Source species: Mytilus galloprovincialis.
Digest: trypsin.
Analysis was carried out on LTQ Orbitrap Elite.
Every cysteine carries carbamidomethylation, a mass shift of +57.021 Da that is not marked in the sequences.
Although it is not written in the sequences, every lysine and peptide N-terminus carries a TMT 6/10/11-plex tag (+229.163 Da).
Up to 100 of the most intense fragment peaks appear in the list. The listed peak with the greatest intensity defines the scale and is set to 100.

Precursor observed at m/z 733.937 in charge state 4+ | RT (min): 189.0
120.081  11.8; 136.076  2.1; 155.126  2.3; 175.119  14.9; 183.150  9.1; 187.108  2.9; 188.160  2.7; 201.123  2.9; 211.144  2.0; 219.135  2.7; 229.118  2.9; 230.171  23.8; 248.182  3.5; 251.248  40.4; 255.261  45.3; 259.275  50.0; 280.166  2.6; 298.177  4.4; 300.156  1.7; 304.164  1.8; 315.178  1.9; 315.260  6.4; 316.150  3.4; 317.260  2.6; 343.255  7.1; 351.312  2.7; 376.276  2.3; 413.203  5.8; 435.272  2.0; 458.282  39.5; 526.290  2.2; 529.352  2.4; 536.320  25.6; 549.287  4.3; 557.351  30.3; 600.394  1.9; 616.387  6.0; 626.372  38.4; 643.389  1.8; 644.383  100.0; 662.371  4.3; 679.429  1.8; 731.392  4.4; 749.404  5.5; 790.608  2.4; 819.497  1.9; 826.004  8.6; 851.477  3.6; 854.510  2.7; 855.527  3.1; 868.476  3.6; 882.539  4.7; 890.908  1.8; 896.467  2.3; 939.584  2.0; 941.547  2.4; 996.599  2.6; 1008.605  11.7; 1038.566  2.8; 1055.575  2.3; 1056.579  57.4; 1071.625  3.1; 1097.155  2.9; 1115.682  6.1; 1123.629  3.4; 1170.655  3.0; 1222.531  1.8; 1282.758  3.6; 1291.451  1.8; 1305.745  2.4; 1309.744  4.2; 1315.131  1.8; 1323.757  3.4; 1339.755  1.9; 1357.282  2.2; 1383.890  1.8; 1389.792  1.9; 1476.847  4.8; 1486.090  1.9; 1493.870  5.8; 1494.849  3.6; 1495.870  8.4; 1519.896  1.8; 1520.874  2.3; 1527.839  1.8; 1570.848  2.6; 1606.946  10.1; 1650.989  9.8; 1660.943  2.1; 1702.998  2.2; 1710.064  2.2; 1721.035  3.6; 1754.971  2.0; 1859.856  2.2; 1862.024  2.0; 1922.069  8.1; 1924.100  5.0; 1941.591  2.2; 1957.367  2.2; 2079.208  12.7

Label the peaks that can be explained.
y1 +R at 175.119, y3 +FI at 435.272, y4 +T at 536.320, y6 +KD at 1008.605, y7 +D at 1123.629, y10 +GIK at 1650.989, y10²⁺ at 826.004, y11²⁺ +I at 882.539, y13²⁺ +DI at 996.599, y14 +S at 2079.208, b1 +L at 343.255, b2 +D at 458.282, b3 +V at 557.351, b4 +S at 644.383, b6 +PI at 854.510, b7 +S at 941.547, b8 +D at 1056.579, b10 +II at 1282.758, b11 +G at 1339.755, b4-H2O at 626.372, b8-H2O at 1038.566, a1 at 315.260, a3 at 529.352, a4 at 616.387, internal PI-CO at 183.150, internal VS at 187.108, internal IS at 201.123, internal PI at 211.144, internal DI at 229.118, internal SPI-H2O at 280.166, internal SPI at 298.177, internal ISD at 316.150, internal PISD at 413.203, internal PISDI at 526.290, immonium F at 120.081, tag ion at 230.171

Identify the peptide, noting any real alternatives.
LDVSPISDIIGIKDKDTFIR
How sure: confident

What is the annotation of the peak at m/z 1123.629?
You are looking at y7 at m/z 1123.629, which corresponds to the last 7 residues (DKDTFIR), charge 1+.

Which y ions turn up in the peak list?
y1, y3, y4, y6, y7, y10, y11, y13 and y14.

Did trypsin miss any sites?
The chain stayed uncut after K13 and K15, which makes 2.

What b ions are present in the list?
b1, b2, b3, b4, b6, b7, b8, b10 and b11.